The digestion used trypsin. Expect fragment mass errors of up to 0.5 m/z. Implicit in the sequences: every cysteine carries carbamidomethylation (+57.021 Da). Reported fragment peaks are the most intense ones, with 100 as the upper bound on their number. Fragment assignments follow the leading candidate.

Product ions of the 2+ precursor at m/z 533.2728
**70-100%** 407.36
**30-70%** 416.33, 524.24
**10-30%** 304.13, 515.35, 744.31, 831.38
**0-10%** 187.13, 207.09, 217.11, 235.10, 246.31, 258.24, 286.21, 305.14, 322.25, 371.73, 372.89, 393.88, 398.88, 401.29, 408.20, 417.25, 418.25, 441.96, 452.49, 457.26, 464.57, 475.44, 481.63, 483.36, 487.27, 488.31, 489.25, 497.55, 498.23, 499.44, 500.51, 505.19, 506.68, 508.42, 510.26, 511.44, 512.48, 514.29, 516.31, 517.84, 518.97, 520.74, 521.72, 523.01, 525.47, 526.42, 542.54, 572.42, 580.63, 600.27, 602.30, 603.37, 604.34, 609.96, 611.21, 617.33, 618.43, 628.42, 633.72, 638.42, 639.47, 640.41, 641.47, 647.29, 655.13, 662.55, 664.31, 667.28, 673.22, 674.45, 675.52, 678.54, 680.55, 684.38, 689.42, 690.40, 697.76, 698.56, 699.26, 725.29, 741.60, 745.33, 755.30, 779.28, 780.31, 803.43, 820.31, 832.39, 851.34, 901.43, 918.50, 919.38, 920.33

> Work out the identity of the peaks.
y4: 487.27
y5: 647.29
y6: 744.31
y7: 831.38
y7++: 416.33
y8: 918.50
b2: 235.10
b8: 919.38
y7-H2O++: 407.36
b2-H2O: 217.11
b3-H2O: 304.13
a2: 207.09
p-H2O++: 524.24
y6 M+1: 745.33
y7 M+1: 832.39
b8 M+1: 920.33

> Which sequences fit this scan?
FSSPCQLVK (99%)